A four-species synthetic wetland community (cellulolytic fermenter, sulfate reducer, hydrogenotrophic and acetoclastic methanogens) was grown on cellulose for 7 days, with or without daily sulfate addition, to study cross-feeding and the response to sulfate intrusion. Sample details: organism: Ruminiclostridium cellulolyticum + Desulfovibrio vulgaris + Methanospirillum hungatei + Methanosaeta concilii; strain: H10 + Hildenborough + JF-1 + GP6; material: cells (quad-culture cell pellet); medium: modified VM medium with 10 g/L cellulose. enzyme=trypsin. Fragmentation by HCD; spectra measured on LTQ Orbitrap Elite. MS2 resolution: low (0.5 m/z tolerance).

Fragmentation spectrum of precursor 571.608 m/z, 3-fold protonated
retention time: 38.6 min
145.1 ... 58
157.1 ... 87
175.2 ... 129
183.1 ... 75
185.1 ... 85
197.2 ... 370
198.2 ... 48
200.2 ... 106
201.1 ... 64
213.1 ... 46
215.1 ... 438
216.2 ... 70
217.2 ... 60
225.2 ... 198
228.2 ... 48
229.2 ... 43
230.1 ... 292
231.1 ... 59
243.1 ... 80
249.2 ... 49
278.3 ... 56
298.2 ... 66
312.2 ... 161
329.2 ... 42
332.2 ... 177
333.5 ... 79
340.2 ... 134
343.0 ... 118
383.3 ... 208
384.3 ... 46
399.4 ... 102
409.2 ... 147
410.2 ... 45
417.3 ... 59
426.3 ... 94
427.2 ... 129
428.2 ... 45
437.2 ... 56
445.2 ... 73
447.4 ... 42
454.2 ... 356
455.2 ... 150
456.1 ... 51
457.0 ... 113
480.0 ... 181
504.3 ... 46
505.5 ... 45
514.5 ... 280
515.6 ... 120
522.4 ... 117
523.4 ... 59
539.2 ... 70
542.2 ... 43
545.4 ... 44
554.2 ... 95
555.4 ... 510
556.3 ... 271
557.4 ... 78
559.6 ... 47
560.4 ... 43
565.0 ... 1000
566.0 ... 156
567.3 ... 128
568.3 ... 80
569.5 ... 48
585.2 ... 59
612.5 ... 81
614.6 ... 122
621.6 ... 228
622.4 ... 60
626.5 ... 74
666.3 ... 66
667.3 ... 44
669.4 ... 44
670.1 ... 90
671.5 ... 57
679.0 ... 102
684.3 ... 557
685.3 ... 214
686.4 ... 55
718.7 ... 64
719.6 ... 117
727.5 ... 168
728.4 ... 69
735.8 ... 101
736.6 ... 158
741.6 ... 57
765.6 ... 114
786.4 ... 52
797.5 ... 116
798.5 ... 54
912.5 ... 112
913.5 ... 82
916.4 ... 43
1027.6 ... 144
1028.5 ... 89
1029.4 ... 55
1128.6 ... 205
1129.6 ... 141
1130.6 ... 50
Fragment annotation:
m/z 175.2: y1 +R
m/z 312.2: y2 +H
m/z 383.3: y3 +A
m/z 454.2: y4 +A
m/z 555.4: y5 +T
m/z 684.3: y6 +E
m/z 797.5: y7 +I
m/z 399.4: y7++
m/z 912.5: y8 +D
m/z 457.0: y8++
m/z 1027.6: y9 +D
m/z 514.5: y9++
m/z 1128.6: y10 +T
m/z 565.0: y10++
m/z 735.8: y13++ +DNI
m/z 243.1: b2 +EL
m/z 585.2: b5 +DNI
m/z 916.4: b8 +TDD
m/z 612.5: y11-H2O++
m/z 225.2: b2-H2O
m/z 340.2: b3-H2O
m/z 567.3: b5-H2O
m/z 215.1: a2
m/z 621.6: y11++ or b11-H2O++
m/z 384.3: y3 isotope
m/z 685.3: y6 isotope
m/z 798.5: y7 isotope
m/z 913.5: y8 isotope
m/z 1028.5: y9 isotope
m/z 1129.6: y10 isotope
What it could be:
1. ELDNITDDIETAAHR: 99%
Matched intensity: 50%
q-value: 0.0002
Neutral mass: 1711.802 Da
Order not shown by the fragments: E1-L2, D3-I5